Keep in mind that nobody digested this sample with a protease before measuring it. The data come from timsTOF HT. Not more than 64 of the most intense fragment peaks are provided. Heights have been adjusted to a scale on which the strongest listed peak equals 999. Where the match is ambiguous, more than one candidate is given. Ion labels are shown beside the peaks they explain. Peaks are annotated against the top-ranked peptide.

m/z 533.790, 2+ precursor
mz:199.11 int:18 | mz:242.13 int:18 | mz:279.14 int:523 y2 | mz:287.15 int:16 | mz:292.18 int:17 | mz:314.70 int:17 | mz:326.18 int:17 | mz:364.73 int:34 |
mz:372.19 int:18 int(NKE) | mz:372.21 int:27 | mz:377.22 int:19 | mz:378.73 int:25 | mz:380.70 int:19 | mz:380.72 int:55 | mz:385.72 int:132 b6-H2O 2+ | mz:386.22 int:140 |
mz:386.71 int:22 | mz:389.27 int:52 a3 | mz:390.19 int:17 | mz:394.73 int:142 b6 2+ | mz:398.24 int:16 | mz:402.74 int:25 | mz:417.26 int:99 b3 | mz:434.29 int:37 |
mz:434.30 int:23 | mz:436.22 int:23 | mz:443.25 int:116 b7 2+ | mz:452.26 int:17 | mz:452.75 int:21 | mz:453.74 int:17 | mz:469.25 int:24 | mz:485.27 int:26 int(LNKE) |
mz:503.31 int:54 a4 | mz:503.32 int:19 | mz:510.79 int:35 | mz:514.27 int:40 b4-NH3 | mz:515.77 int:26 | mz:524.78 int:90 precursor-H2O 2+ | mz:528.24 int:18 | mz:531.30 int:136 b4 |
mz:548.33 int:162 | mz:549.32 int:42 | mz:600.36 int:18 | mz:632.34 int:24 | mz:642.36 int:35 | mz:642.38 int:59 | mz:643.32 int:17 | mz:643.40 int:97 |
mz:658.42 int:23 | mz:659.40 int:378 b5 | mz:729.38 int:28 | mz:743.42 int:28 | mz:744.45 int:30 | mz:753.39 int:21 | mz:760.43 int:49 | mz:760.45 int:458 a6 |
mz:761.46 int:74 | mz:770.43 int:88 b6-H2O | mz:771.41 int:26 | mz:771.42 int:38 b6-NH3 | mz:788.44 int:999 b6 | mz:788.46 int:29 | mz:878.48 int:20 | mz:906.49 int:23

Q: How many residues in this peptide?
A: 8 residues.

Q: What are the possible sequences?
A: RFLNKEPY
ID confidence: 0.99